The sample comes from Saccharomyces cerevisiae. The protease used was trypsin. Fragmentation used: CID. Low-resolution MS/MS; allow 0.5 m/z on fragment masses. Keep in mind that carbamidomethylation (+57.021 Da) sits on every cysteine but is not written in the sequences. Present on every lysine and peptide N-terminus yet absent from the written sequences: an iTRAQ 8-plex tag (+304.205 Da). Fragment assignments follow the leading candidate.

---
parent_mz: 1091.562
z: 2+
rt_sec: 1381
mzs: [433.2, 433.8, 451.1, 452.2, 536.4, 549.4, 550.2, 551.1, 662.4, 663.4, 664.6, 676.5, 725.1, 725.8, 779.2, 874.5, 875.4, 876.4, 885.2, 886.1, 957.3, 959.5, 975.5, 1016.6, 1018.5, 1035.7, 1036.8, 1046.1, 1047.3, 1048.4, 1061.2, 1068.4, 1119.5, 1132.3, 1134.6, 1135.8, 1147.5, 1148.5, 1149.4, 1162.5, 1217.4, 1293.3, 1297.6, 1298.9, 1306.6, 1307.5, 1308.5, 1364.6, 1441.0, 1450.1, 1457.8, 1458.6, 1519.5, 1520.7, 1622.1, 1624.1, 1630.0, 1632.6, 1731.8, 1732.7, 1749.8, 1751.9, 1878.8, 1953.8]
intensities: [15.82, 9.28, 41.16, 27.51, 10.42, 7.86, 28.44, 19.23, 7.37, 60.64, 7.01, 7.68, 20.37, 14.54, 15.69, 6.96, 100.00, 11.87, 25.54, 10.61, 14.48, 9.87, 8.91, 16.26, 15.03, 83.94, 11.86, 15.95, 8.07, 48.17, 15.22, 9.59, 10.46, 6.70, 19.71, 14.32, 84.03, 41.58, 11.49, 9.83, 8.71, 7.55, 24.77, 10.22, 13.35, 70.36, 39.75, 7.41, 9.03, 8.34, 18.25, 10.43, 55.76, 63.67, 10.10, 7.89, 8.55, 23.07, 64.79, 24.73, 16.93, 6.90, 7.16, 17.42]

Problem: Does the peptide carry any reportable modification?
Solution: No.

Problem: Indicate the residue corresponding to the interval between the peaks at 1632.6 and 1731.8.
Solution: The spacing of 99.2 matches valine (V), whose residue mass is 99.1.

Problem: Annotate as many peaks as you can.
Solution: b1 433.2, y1 451.1, y2 550.2, y3 663.4, y3 iso1 664.6, b3 725.1, y5 875.4, y5 iso1 876.4, b4 885.2, b4 iso1 886.1, y6-NH3 1018.5, y6 1035.7, y6 iso1 1036.8, b5 1048.4, a6 1119.5, y7 1134.6, b6 1147.5, b6 iso1 1148.5, y8 1297.6, b7 1307.5, b7 iso1 1308.5, y9 1457.8, b9 1519.5, b10 1632.6, b11 1731.8, b11 iso1 1732.7, y11 1749.8

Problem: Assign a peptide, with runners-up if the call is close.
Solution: QEYCYVCPDIVK
Est. probability: 0.99

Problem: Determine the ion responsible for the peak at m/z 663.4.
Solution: m/z 663.4 represents y3, namely the last 3 residues (IVK), charge 1+.